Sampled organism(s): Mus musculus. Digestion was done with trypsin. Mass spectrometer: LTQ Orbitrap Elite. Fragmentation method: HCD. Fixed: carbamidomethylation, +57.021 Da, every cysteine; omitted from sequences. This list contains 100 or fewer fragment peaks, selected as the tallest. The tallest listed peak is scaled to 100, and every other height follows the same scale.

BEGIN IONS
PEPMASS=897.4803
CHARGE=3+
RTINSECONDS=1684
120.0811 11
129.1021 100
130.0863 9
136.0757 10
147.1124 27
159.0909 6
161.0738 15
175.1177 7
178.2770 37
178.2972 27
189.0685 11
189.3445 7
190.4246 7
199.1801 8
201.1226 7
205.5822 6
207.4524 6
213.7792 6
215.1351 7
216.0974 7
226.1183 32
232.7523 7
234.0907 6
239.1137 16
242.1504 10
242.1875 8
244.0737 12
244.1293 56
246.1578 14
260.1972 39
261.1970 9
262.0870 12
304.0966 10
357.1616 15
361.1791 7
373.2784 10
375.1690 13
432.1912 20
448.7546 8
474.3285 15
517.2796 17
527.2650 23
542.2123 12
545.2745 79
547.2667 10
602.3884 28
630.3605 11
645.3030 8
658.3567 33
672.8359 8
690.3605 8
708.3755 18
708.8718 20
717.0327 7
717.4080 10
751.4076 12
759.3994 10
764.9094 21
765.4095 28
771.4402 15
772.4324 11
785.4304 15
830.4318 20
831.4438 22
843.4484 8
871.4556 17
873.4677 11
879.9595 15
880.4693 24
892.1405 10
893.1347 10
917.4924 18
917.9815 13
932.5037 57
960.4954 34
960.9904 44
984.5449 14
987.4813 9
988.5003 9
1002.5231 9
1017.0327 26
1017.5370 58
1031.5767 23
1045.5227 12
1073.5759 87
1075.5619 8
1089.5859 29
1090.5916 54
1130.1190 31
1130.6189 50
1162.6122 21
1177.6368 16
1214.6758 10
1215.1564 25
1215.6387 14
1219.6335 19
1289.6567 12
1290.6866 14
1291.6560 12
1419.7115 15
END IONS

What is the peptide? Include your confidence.
GMDKILLSSGRDAALMVTNDGATILK
Confidence: secure

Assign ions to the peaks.
y1-H2O (129.1021); y21^2 (1073.5759); b5 (545.2745); y20^2+i (1017.5370); y9 (932.5037); y22^2+i (1130.6189); y19^2+i (960.9904); y2 (260.1972); y19^2 (960.4954); b6 (658.3567); y22^2 (1130.1190); y6 (602.3884); b15^2+i (765.4095); y1 (147.1124); y20^2 (1017.0327); y10 (1031.5767); b5-H2O (527.2650); y8 (831.4438); y11 (1162.6122); b15^2 (764.9094); b14^2+i (708.8718); b4 (432.1912); b16^2 (830.4318); b14^2 (708.3755); a5 (517.2796); b17-NH3^2 (871.4556); b17^2 (879.9595); b7 (771.4402); y4 (474.3285); a2 (161.0738); int MDK (375.1690); y17^2 (873.4677); a6 (630.3605); b2 (189.0685); y7 (717.4080); y3 (373.2784); b3 (304.0966); b10 (1002.5231); y1-NH3 (130.0863); y2-H2O (242.1875)